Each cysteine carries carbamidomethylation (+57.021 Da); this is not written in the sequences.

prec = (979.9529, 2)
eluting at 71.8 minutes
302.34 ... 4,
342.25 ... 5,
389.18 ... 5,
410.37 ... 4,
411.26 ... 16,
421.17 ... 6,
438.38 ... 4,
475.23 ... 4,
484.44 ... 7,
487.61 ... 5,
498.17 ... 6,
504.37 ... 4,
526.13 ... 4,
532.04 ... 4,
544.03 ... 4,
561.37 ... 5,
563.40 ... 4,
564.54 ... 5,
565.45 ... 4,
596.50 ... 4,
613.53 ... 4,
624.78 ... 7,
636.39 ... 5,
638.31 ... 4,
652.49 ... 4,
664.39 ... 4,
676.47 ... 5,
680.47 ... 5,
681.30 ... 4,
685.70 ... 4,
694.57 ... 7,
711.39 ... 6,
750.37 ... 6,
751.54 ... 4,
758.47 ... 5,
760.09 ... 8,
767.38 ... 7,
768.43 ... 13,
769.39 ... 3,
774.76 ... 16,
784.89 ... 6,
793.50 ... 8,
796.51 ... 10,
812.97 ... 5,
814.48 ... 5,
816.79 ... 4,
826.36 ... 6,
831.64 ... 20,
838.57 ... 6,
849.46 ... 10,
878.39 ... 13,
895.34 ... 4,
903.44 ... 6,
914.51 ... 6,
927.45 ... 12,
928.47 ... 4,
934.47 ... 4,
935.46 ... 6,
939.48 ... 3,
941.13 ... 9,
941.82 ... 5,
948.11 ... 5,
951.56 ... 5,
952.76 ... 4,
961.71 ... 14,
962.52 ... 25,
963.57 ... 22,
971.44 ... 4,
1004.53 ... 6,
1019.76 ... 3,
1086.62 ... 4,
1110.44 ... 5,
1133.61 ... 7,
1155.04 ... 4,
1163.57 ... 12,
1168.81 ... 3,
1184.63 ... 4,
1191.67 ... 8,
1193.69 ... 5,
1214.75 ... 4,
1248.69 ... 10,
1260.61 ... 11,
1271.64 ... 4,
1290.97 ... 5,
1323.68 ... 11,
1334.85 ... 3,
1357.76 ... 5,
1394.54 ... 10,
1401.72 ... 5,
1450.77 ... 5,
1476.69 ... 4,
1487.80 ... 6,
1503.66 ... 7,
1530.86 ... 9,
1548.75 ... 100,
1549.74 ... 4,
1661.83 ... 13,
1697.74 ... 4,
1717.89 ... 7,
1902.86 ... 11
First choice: CHLPGSDAPLDCSTLTSK
Estimated probability: 99%
Mods: only the fixed ones
Calculated mass: 1957.8874 Da
Precursor error: +2.0 ppm
Explained intensity: 32%
Protein: Tumor-associated calcium signal transducer 2 (TACSTD2, A0A8I3MTE4)
Observed mass: 1957.891 Da
Annotation: 411.26 is b3, 561.37 is y10(2+), 636.39 is y6, 767.38 is b7, 774.76 is y15(2+), 796.51 is y7, 831.64 is y16(2+), 935.46 is b9, 1163.57 is b11, 1323.68 is b12, 1394.54 is y13, 1530.86 is y15-18, 1548.75 is y15, 1549.74 is y15 isotope, 1661.83 is y16

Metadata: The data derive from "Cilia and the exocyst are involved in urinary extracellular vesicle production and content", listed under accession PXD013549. organism=Canis lupus familiaris. The sample: strain: MDCK; material: extracellular vesicles from conditioned medium; medium: MEM with 5% exosome-depleted FBS; extract: ultracentrifugation pellet, tryptic digest. Protease: trypsin. Spectra from LTQ Orbitrap Elite. Fragments were measured at unit resolution, so match them within 0.5 m/z.